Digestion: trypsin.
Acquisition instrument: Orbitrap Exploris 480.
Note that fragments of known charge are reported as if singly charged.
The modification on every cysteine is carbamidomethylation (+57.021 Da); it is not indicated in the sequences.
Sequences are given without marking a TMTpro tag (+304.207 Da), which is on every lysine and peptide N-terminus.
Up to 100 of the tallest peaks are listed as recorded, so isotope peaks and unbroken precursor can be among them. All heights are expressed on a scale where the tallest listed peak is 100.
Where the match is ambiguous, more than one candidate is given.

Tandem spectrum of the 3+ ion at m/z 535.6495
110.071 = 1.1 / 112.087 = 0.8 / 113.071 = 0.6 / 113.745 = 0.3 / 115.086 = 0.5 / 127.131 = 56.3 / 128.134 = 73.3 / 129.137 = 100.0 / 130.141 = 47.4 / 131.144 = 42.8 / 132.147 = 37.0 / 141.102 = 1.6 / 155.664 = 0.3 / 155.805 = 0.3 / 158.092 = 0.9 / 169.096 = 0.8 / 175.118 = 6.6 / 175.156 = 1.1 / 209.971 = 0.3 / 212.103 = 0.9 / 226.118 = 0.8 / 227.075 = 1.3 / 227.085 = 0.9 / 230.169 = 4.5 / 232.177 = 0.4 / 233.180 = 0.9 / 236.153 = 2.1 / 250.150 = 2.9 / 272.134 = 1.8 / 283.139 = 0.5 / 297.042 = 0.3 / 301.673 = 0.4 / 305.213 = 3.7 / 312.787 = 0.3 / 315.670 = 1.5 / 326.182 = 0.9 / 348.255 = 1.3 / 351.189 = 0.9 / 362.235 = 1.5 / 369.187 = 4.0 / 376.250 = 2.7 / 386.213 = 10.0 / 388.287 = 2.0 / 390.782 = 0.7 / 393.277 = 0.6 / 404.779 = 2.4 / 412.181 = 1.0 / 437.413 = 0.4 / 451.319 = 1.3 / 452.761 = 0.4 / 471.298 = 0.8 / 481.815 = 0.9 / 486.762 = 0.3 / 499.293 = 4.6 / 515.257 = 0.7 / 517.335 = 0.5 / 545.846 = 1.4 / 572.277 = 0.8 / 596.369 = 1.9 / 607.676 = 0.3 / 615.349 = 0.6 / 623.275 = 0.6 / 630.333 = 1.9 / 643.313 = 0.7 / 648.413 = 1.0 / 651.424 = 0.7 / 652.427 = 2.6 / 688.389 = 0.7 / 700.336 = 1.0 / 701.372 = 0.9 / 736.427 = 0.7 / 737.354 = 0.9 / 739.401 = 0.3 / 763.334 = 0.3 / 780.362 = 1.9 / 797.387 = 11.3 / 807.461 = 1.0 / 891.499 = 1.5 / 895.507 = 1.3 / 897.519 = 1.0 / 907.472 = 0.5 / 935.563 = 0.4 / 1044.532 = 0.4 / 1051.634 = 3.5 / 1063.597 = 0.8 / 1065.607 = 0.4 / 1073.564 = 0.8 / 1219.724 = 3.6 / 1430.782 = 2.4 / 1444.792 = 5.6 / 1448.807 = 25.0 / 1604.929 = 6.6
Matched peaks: 175.118 y1; 386.213 y3; 515.257 y4; 572.277 y5; 643.313 y6; 700.336 y7; 797.387 y8; 615.349 y9²⁺; 376.250 b1; 404.779 b2²⁺; 481.815 b4²⁺; 517.335 b5²⁺; 545.846 b6²⁺; 1219.724 b7; 158.092 y1-NH3; 272.134 y2-NH3; 369.187 y3-NH3; 780.362 y8-NH3; 348.255 a1; 1604.929 precursor; 226.118 internal PGA; 283.139 internal PGAG; 412.181 internal PGAGE; 112.087 immonium R-NH3; 305.213 whole tag; 127.131 reporter ion; 128.134 reporter ion; 129.137 reporter ion; 130.141 reporter ion; 131.144 reporter ion; 132.147 reporter ion
What it could be:
#1 AKPGAGEPNR, probability 99%
Calculated monoisotopic mass: 1603.9291 Da; Share of listed intensity explained: 82%; Cleavages seen: 8 of 9; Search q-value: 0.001; Measured neutral mass: 1603.927 Da; Termini: one end was not made by the enzyme; Stretches of unproven order: P8-N9